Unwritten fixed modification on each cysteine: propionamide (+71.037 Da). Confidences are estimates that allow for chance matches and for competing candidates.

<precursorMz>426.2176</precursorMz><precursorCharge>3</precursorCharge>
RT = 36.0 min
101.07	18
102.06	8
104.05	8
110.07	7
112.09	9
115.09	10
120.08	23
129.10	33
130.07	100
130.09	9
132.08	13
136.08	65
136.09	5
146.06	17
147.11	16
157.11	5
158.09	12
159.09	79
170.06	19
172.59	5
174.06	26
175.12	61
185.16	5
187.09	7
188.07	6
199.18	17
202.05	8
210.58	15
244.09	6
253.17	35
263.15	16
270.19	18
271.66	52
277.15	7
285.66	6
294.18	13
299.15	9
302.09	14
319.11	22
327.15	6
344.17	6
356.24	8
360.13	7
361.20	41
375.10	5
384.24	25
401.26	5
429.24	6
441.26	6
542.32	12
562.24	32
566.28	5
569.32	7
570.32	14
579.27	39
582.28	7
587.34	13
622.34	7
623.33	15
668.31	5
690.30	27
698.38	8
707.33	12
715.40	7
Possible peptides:
  LRNWQW[Dioxidation]WR - 90%
Formula: C60H81N19O13
Precursor mass error: +3.8 ppm
Explained intensity: 43%
Cleavages seen: 7 of 7
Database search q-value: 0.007
Precursor neutral mass: 1275.631 Da
Assigned peaks: 101.07 immonium Q, 112.09 immonium R-NH3, 157.11 y1-H2O, 158.09 y1-NH3, 159.09 immonium W, 172.59 y2-NH3^2, 175.12 y1, 253.17 b2-NH3, 270.19 b2, 277.15 b4-NH3^2, 285.66 b4^2, 344.17 y2-NH3, 356.24 a3, 361.20 y2, 384.24 b3, 542.32 a4, 562.24 y3-NH3, 570.32 b4, 579.27 y3, 582.28 y7^2, 690.30 y4-NH3, 698.38 b5, 707.33 y4

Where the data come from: Organism of origin: Homo sapiens. Sample details: material: primary hepatic stellate cells; treatment: vehicle (PBS); time: 1 h; extract: anti-His tag co-immunoprecipitation. Proteins were cut into peptides with trypsin. The instrument was Orbitrap Fusion, and the fragmentation method was HCD.